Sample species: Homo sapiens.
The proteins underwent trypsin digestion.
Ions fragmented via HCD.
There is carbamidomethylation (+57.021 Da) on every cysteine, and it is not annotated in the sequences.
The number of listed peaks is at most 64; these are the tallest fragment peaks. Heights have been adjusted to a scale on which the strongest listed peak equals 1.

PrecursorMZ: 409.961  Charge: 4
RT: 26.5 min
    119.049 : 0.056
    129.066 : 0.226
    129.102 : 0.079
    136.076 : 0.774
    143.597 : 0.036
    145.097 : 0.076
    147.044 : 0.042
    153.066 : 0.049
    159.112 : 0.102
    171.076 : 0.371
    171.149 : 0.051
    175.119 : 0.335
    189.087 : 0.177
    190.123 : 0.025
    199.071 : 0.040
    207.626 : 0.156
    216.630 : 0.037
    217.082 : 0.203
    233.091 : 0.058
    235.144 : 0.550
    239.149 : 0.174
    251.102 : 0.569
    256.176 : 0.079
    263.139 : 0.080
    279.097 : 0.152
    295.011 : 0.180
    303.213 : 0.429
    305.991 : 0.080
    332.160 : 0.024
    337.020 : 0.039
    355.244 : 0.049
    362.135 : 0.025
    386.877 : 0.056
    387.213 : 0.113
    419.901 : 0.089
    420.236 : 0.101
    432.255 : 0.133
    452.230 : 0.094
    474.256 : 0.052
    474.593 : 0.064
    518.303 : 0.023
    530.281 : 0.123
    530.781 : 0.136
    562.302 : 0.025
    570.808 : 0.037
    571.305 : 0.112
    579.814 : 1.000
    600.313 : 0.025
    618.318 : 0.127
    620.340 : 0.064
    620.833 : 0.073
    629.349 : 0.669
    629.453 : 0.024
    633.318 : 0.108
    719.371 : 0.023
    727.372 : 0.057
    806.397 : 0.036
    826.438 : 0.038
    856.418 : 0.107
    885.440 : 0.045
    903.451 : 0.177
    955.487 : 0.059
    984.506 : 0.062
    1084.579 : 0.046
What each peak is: [(136.076, "Imm-Y"), (143.597, "y2-NH3++"), (175.119, "y1"), (189.087, "a2"), (199.071, "b2-H2O"), (207.626, "y3-H2O++"), (216.630, "y3++"), (217.082, "b2"), (235.144, "internal YV-CO"), (251.102, "internal DY-CO"), (256.176, "internal VR"), (263.139, "internal YV"), (279.097, "internal DY"), (303.213, "y2"), (355.244, "internal VVR"), (362.135, "b3-H2O"), (386.877, "y10+++"), (419.901, "y11+++"), (420.236, "y11+++ isotope"), (432.255, "y3"), (452.230, "y8++"), (474.256, "y12+++"), (474.593, "y12+++ isotope"), (530.281, "y9++"), (530.781, "y9++ isotope"), (570.808, "y10-H2O++"), (571.305, "y10-NH3++"), (579.814, "y10++"), (600.313, "y5-H2O"), (618.318, "y5"), (620.340, "y11-H2O++"), (620.833, "y11-NH3++"), (629.349, "y11++"), (719.371, "y6"), (806.397, "y7"), (885.440, "y8-H2O"), (903.451, "y8")]
Candidates:
- TDYVVRPSTGEEKR: high
Mods: none
Calculated monoisotopic mass: 1635.8216 Da
Intensity explained: 75%
Backbone bonds with an ion: 11 of 13
Source protein: Nuclear factor related to kappa-B-binding protein (NFRKB, Q6P4R8)
Protein positions: 506-519
Species: Homo sapiens
Neutral mass: 1635.815 Da
Order not fixed by the main ion series: T1-D2, G10-E11